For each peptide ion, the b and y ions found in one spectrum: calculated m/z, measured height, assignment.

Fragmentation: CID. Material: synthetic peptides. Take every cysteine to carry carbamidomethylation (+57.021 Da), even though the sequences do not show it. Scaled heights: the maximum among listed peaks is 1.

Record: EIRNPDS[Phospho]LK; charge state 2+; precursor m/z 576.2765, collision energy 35
m_z 1022.503, i 0.02, ion y_8
m_z 1005.440, i 0.09, ion b_8
m_z 909.419, i 0.13, ion y_7
m_z 892.356, i 0.05, ion b_7
m_z 753.318, i 0.31, ion y_6
m_z 725.358, i 0.47, ion b_6
m_z 639.275, i 0.45, ion y_5
m_z 610.331, i 0.04, ion b_5
m_z 542.222, i 0.14, ion y_4
m_z 513.278, i 0.48, ion b_4
m_z 511.755, i 1.00, ion y_8²⁺
m_z 503.224, i 0.13, ion b_8²⁺
m_z 455.213, i 0.28, ion y_7²⁺
m_z 446.682, i 0.06, ion b_7²⁺
m_z 427.195, i 0.33, ion y_3
m_z 399.235, i 0.28, ion b_3
m_z 377.163, i 0.04, ion y_6²⁺
m_z 363.182, i 0.04, ion b_6²⁺
m_z 320.141, i 0.06, ion y_5²⁺
m_z 271.615, i 0.03, ion y_4²⁺
m_z 260.197, i 0.40, ion y_2
m_z 257.143, i 0.11, ion b_4²⁺
m_z 243.134, i 0.03, ion b_2

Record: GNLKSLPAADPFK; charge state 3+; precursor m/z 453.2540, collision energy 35
m_z 781.457, i 0.03, ion b_8
m_z 745.388, i 0.11, ion y_7
m_z 650.867, i 0.01, ion y_12²⁺
m_z 648.335, i 0.14, ion y_6
m_z 613.367, i 0.53, ion b_6
m_z 606.325, i 0.01, ion b_12²⁺
m_z 593.845, i 0.13, ion y_11²⁺
m_z 577.298, i 0.20, ion y_5
m_z 537.303, i 0.08, ion y_10²⁺
m_z 506.261, i 0.09, ion y_4
m_z 484.264, i 0.06, ion b_10²⁺
m_z 429.740, i 0.01, ion y_8²⁺
m_z 426.751, i 0.06, ion b_9²⁺
m_z 413.251, i 0.03, ion b_4
m_z 391.234, i 0.27, ion y_3
m_z 373.198, i 1.00, ion y_7²⁺
m_z 355.713, i 0.14, ion b_7²⁺
m_z 307.187, i 0.05, ion b_6²⁺
m_z 289.153, i 0.04, ion y_5²⁺
m_z 285.156, i 0.02, ion b_3
m_z 172.072, i 0.02, ion b_2

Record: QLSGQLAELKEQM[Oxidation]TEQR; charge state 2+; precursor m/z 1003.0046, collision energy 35
m_z 1702.832, i 0.07, ion b_15
m_z 1491.747, i 0.20, ion y_12
m_z 1378.663, i 0.53, ion y_11
m_z 1307.626, i 0.47, ion y_10
m_z 1197.647, i 0.13, ion b_11
m_z 1178.583, i 0.73, ion y_9
m_z 1068.605, i 0.07, ion b_10
m_z 1065.499, i 0.67, ion y_8
m_z 940.510, i 0.33, ion b_9
m_z 938.975, i 0.53, ion y_16²⁺
m_z 937.404, i 1.00, ion y_7
m_z 882.433, i 0.60, ion y_15²⁺
m_z 838.917, i 0.33, ion y_14²⁺
m_z 827.426, i 0.20, ion b_8
m_z 810.406, i 0.40, ion y_13²⁺
m_z 808.362, i 0.40, ion y_6
m_z 746.377, i 0.07, ion y_12²⁺
m_z 698.383, i 0.07, ion b_7
m_z 680.303, i 0.27, ion y_5
m_z 533.268, i 0.20, ion y_4
m_z 432.220, i 0.07, ion y_3
m_z 303.178, i 0.20, ion y_2

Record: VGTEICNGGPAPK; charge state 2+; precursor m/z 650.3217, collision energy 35
m_z 1200.568, i 0.02, ion y_12
m_z 1143.546, i 0.02, ion y_11
m_z 1056.478, i 0.21, ion b_11
m_z 1042.499, i 0.12, ion y_10
m_z 913.456, i 0.50, ion y_9
m_z 888.388, i 0.03, ion b_9
m_z 831.367, i 0.02, ion b_8
m_z 800.372, i 1.00, ion y_8
m_z 774.345, i 0.03, ion b_7
m_z 660.302, i 0.02, ion b_6
m_z 640.341, i 0.18, ion y_7
m_z 600.788, i 0.12, ion y_12²⁺
m_z 572.277, i 0.23, ion y_11²⁺
m_z 526.298, i 0.19, ion y_6
m_z 521.753, i 0.02, ion y_10²⁺
m_z 500.271, i 0.11, ion b_5
m_z 469.277, i 0.12, ion y_5
m_z 457.232, i 0.07, ion y_9²⁺
m_z 412.255, i 0.12, ion y_4
m_z 400.690, i 0.07, ion y_8²⁺
m_z 387.187, i 0.10, ion b_4
m_z 315.203, i 0.02, ion y_3
m_z 258.145, i 0.04, ion b_3
m_z 244.166, i 0.30, ion y_2

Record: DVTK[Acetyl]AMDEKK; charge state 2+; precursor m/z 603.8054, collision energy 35
m_z 1060.498, i 0.03, ion b_9
m_z 992.508, i 0.36, ion y_8
m_z 932.403, i 0.15, ion b_8
m_z 891.460, i 0.25, ion y_7
m_z 803.360, i 0.11, ion b_7
m_z 721.355, i 0.61, ion y_6
m_z 688.333, i 0.09, ion b_6
m_z 650.318, i 0.28, ion y_5
m_z 557.293, i 0.14, ion b_5
m_z 546.292, i 0.33, ion y_9²⁺
m_z 519.277, i 0.20, ion y_4
m_z 496.758, i 1.00, ion y_8²⁺
m_z 486.256, i 0.05, ion b_4
m_z 446.234, i 0.08, ion y_7²⁺
m_z 404.250, i 0.19, ion y_3
m_z 316.150, i 0.05, ion b_3
m_z 275.208, i 0.17, ion y_2
m_z 215.103, i 0.09, ion b_2

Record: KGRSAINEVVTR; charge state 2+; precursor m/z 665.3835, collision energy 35
m_z 1155.648, i 0.28, ion b_11
m_z 1054.600, i 0.36, ion b_10
m_z 988.542, i 1.00, ion y_9
m_z 955.532, i 0.28, ion b_9
m_z 901.510, i 0.28, ion y_8
m_z 856.464, i 0.88, ion b_8
m_z 830.473, i 0.16, ion y_7
m_z 727.421, i 0.16, ion b_7
m_z 717.389, i 0.20, ion y_6
m_z 613.378, i 0.24, ion b_6
m_z 603.346, i 0.12, ion y_5
m_z 601.336, i 0.52, ion y_11²⁺
m_z 578.328, i 0.20, ion b_11²⁺
m_z 572.825, i 0.64, ion y_10²⁺
m_z 527.804, i 0.16, ion b_10²⁺
m_z 500.294, i 0.16, ion b_5
m_z 478.270, i 0.24, ion b_9²⁺
m_z 474.303, i 0.92, ion y_4
m_z 429.257, i 0.08, ion b_4
m_z 428.735, i 0.16, ion b_8²⁺
m_z 375.235, i 0.08, ion y_3
m_z 342.225, i 0.20, ion b_3
m_z 276.167, i 0.08, ion y_2

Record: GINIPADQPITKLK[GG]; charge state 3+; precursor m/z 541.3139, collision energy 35
m_z 813.519, i 0.04, ion y_6
m_z 809.415, i 0.04, ion b_8
m_z 726.414, i 0.72, ion y_12²⁺
m_z 716.466, i 0.01, ion y_5
m_z 681.357, i 0.02, ion b_7
m_z 669.393, i 0.10, ion y_11²⁺
m_z 612.851, i 1.00, ion y_10²⁺
m_z 603.382, i 0.10, ion y_4
m_z 564.325, i 0.01, ion y_9²⁺
m_z 528.806, i 0.02, ion y_8²⁺
m_z 502.335, i 0.02, ion y_3
m_z 471.293, i 0.01, ion y_7²⁺
m_z 407.263, i 0.15, ion y_6²⁺
m_z 398.240, i 0.25, ion b_4
m_z 285.156, i 0.15, ion b_3
m_z 261.156, i 0.02, ion y_1
m_z 171.113, i 0.03, ion b_2

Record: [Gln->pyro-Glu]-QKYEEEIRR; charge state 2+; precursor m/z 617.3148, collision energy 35
m_z 1059.510, i 1.00, ion b_8
m_z 994.495, i 0.02, ion y_7
m_z 903.409, i 0.08, ion b_7
m_z 831.432, i 0.08, ion y_6
m_z 790.325, i 0.12, ion b_6
m_z 702.389, i 0.43, ion y_5
m_z 661.283, i 0.22, ion b_5
m_z 573.347, i 0.42, ion y_4
m_z 561.799, i 0.04, ion y_8²⁺
m_z 532.240, i 0.30, ion b_4
m_z 530.259, i 0.06, ion b_8²⁺
m_z 497.751, i 0.50, ion y_7²⁺
m_z 452.208, i 0.01, ion b_7²⁺
m_z 444.304, i 0.55, ion y_3
m_z 416.220, i 0.24, ion y_6²⁺
m_z 403.198, i 0.26, ion b_3
m_z 351.698, i 0.67, ion y_5²⁺
m_z 331.220, i 0.05, ion y_2
m_z 287.177, i 0.03, ion y_4²⁺
m_z 240.134, i 0.25, ion b_2
m_z 175.119, i 0.12, ion y_1

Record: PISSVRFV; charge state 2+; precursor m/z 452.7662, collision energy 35
m_z 807.472, i 0.05, ion y_7
m_z 694.388, i 1.00, ion y_6
m_z 640.378, i 0.02, ion b_6
m_z 607.356, i 0.08, ion y_5
m_z 520.324, i 0.03, ion y_4
m_z 421.256, i 0.04, ion y_3
m_z 394.227, i 0.09, ion b_7²⁺
m_z 385.208, i 0.02, ion b_4
m_z 347.698, i 0.02, ion y_6²⁺
m_z 320.692, i 0.02, ion b_6²⁺
m_z 298.176, i 0.06, ion b_3
m_z 265.155, i 0.02, ion y_2
m_z 211.144, i 0.23, ion b_2

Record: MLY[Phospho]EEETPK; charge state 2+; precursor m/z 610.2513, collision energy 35
m_z 1088.455, i 0.15, ion y_8
m_z 976.337, i 0.29, ion b_7
m_z 975.371, i 1.00, ion y_7
m_z 875.289, i 0.06, ion b_6
m_z 746.247, i 0.05, ion b_5
m_z 732.341, i 0.16, ion y_6
m_z 617.204, i 0.02, ion b_4
m_z 603.298, i 0.06, ion y_5
m_z 544.731, i 0.26, ion y_8²⁺
m_z 488.161, i 0.13, ion b_3
m_z 474.256, i 0.06, ion y_4
m_z 345.213, i 0.10, ion y_3
m_z 245.132, i 0.13, ion b_2
m_z 244.166, i 0.08, ion y_2